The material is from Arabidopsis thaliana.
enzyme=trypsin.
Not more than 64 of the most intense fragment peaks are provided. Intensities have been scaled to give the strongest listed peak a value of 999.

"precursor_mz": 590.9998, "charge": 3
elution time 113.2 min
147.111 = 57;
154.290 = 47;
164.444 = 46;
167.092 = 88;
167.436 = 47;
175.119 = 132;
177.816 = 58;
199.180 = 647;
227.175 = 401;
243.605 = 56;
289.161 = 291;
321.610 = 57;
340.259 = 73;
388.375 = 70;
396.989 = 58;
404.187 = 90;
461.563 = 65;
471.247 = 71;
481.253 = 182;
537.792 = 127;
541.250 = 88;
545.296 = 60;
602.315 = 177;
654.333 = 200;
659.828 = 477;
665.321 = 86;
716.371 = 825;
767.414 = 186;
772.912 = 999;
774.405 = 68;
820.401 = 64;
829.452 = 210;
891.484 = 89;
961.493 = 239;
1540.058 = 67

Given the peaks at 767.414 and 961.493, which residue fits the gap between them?
The gap is 194.079, which matches histidine (H) with carbamidomethylation, residue mass 194.080.

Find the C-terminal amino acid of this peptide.
It is arginine (R).

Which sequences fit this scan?
1. LLIIDEIH[+57.0215]LLHDNR (confidence 90%)

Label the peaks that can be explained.
m/z 175.119: y1
m/z 199.180: a2
m/z 227.175: b2
m/z 289.161: y2
m/z 340.259: b3
m/z 404.187: y3
m/z 471.247: int IIDE
m/z 481.253: y7^2
m/z 537.792: y8^2
m/z 541.250: y4
m/z 602.315: y9^2
m/z 654.333: y5
m/z 659.828: y10^2
m/z 716.371: y11^2
m/z 767.414: y6
m/z 772.912: y12^2
m/z 829.452: y13^2
m/z 961.493: y7